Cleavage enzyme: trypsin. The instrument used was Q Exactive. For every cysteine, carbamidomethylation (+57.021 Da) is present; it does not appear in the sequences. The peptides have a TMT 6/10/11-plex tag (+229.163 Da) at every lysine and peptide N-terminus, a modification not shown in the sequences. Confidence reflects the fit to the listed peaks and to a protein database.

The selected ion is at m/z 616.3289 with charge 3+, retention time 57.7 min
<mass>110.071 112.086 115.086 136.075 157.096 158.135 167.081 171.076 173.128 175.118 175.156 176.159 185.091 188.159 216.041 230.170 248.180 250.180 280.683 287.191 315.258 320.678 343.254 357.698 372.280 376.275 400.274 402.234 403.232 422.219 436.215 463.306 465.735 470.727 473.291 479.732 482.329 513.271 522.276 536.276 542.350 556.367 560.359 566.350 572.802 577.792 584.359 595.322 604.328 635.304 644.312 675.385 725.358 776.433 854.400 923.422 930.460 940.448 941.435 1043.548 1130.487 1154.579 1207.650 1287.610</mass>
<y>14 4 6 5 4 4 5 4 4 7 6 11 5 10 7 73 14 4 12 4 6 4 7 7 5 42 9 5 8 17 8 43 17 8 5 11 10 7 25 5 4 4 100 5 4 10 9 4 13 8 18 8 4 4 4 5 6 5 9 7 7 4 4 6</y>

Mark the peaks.
376.275 is y1, 463.306 is y2, 560.359 is y3, 280.683 is y3 2+, 675.385 is y4, 776.433 is y5, 343.254 is b1, 250.180 is b2 2+, 436.215 is b4 2+, 479.732 is b5 2+, 536.276 is b6 2+, 1287.610 is b8, 644.312 is b8 2+, 542.350 is y3-H2O, 482.329 is b2-NH3, 725.358 is b3-NH3, 854.400 is b4-NH3, 940.448 is b5-H2O, 941.435 is b5-NH3, 470.727 is b5-H2O 2+, 1154.579 is b7-H2O, 577.792 is b7-H2O 2+, 635.304 is b8-H2O 2+, 315.258 is a1, 157.096 is int. PS-CO, 167.081 is int. PS-H2O, 185.091 is int. PS, 112.086 is Imm-R-NH3, 136.075 is Imm-Y, 216.041 is Imm-Y(ph), 230.170 is intact tag

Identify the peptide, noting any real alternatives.
#1 IRY[Phospho]ESLTDPSK, 99%